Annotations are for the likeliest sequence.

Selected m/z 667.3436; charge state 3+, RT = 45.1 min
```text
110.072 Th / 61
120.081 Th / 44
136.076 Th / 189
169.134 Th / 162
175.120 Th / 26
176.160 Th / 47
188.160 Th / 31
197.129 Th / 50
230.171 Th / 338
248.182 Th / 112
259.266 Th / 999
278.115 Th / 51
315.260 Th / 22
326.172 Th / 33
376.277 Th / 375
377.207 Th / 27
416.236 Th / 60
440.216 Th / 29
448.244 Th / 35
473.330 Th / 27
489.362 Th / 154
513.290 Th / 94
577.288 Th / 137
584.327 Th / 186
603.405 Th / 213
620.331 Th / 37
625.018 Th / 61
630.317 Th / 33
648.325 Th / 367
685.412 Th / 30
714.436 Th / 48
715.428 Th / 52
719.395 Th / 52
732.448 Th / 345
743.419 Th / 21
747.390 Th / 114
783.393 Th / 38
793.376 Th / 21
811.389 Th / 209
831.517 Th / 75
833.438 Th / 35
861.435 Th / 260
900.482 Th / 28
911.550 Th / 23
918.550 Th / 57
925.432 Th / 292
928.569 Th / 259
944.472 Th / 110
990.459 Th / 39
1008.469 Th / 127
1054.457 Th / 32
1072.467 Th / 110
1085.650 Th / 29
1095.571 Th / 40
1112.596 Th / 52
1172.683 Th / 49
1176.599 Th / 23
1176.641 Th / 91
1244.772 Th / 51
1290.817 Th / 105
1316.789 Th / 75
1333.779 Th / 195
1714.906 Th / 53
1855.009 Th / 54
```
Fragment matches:
136.076: immonium Y
169.134: internal PV-CO
197.129: internal PV
230.171: intact tag
278.115: internal YN
326.172: internal PVE
376.277: y(1)
377.207: b(1)
440.216: internal PVEN
448.244: b(2)
489.362: y(2)
513.290: b(3)-CH4SO
577.288: b(3)
584.327: b(4)-CH4SO
603.405: y(3)
620.331: a(4)
630.317: b(4)-H2O
648.325: b(4)
714.436: y(4)-H2O
715.428: y(4)-NH3
732.448: y(4)
747.390: b(5)-CH4SO
783.393: a(5)
793.376: b(5)-H2O
811.389: b(5)
831.517: y(5)
861.435: b(6)-CH4SO
911.550: y(6)-NH3
925.432: b(6)
928.569: y(6)
1008.469: b(7)-CH4SO
1054.457: b(7)-H2O
1072.467: b(7)
What it could be: {"[+229.1629]-M[+15.9949]AEAYNM[+15.9949]PVENIK[+229.1629]": 0.99}
Formula: C81[13C]8H144N18[15N]2O27S2 | Precursor mass error: -3.5 ppm | Bond coverage: 12 of 12 | Source protein: Trigger factor (tig, P80698) | Residues whose order the peaks leave open: none

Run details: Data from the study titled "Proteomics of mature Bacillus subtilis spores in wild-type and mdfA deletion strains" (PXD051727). The biological material was derived from Bacillus subtilis PY79. Experimental condition: strain: PY79; material: mature spores; extract: high pH reversed-phase peptide fraction; fraction: 3. Peptides were produced with trypsin as the protease. Data were collected on Orbitrap Fusion.